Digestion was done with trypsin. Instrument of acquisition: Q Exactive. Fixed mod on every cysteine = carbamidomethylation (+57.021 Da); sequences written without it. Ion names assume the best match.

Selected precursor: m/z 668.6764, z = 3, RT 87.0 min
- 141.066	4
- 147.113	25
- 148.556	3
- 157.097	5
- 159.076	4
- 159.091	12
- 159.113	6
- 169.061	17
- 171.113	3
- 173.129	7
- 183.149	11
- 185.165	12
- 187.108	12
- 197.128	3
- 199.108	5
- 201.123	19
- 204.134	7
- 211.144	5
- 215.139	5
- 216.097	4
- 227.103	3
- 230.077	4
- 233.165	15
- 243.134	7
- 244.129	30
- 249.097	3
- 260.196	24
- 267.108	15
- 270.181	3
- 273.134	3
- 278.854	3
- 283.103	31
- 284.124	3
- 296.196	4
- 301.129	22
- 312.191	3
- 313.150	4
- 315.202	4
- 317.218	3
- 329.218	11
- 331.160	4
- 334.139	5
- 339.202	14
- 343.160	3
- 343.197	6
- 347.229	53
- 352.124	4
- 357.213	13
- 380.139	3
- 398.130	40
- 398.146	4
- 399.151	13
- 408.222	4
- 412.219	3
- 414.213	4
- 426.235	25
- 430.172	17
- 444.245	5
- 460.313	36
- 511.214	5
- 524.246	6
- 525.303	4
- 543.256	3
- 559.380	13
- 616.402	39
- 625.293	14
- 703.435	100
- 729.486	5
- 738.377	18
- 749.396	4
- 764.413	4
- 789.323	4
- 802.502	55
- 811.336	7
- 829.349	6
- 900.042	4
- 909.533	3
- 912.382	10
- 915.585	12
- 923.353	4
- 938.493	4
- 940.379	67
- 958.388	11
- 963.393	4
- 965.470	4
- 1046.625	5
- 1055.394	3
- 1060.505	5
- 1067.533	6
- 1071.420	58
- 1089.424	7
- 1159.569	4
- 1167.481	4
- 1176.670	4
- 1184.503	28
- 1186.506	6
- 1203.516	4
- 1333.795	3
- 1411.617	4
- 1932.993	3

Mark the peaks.
147.113,y1
157.097,internal-GV
159.076,a2
159.113,internal-VS-CO
169.061,b2-H2O
173.129,internal-IS-CO
187.108,internal-VS
201.123,internal-IS
230.077,internal-ND
244.129,internal-VSG
249.097,internal-HE-H2O
260.196,y2
267.108,internal-HE
270.181,internal-GVI
273.134,internal-YH-CO
283.103,b3-H2O
301.129,internal-YH
329.218,y3-H2O
343.160,internal-NDL
343.197,internal-VSGV
347.229,y3
357.213,internal-IVSG
380.139,internal-HEM-H2O
398.130,b4-H2O
398.146,internal-HEM
414.213,internal-LYH
430.172,internal-YHE
460.313,y4
511.214,b5-H2O
543.256,internal-LYHE
559.380,y5
616.402,y6
703.435,y7
802.502,y8
811.336,b7-H2O
829.349,b7
915.585,y9
940.379,b8-H2O
958.388,b8
1046.625,y10
1071.420,b9-H2O
1089.424,b9
1184.503,b10-H2O

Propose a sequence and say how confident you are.
EGNDLYHEMIVSGVISLK
Assignment confidence: firm, 99%

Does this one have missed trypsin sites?
Count: 0.